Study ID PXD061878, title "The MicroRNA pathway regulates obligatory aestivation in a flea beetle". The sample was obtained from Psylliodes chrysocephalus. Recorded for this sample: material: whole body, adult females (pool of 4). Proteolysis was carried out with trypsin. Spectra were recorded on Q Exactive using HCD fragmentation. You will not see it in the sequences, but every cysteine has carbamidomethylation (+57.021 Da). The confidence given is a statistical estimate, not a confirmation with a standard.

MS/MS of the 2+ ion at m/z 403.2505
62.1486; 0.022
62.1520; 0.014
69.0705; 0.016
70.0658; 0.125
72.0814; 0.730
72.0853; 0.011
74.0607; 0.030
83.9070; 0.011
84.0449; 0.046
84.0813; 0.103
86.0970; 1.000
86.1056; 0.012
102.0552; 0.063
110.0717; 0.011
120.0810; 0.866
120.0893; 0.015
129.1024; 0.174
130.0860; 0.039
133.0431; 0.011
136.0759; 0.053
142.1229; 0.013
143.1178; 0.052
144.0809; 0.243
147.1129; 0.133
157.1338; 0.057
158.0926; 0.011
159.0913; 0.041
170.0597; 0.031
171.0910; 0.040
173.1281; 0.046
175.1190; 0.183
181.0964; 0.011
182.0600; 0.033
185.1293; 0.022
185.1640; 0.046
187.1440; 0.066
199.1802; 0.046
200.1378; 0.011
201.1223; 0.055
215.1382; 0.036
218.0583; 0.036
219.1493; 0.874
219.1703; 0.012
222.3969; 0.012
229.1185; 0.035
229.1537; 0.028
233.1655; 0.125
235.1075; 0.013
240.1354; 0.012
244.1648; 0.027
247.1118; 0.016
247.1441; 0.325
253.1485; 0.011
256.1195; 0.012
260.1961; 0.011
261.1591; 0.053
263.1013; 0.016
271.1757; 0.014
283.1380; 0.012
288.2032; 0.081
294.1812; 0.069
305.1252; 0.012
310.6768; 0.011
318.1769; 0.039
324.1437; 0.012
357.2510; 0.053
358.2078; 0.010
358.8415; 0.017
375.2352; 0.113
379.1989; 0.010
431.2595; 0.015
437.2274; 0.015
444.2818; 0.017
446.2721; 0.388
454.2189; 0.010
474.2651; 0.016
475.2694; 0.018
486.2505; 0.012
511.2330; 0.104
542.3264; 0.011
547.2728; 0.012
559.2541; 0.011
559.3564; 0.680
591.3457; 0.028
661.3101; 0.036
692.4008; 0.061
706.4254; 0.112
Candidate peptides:
1. VFLASIR (prob. 99%)
Theoretical neutral mass: 804.4858 Da
Mass error: +0.8 ppm
Bonds covered: 6 of 6
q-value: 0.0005
Organism: Psylliodes chrysocephalus
Neutral mass: 804.486 Da
Fragment matches: 72.08 [immonium V], 86.10 [immonium L/I], 120.08 [immonium F], 157.13 [internal LA-CO], 158.09 [y1-NH3], 173.13 [internal SI-CO], 175.12 [y1], 185.13 [internal LA], 201.12 [internal SI], 219.15 [a2], 233.17 [internal FL-CO], 247.14 [b2], 261.16 [internal FL], 271.18 [y2-NH3], 288.20 [y2], 358.21 [y3-NH3], 375.24 [y3], 446.27 [y4], 542.33 [y5-NH3], 559.36 [y5], 706.43 [y6]
Apparently also in the isolation window: ITFSPLK (2+, m/z 403.25): 147.11 [y1], 215.14 [b2], 260.20 [y2], 357.25 [y3], 444.28 [y4], 591.35 [y5], 692.40 [y6]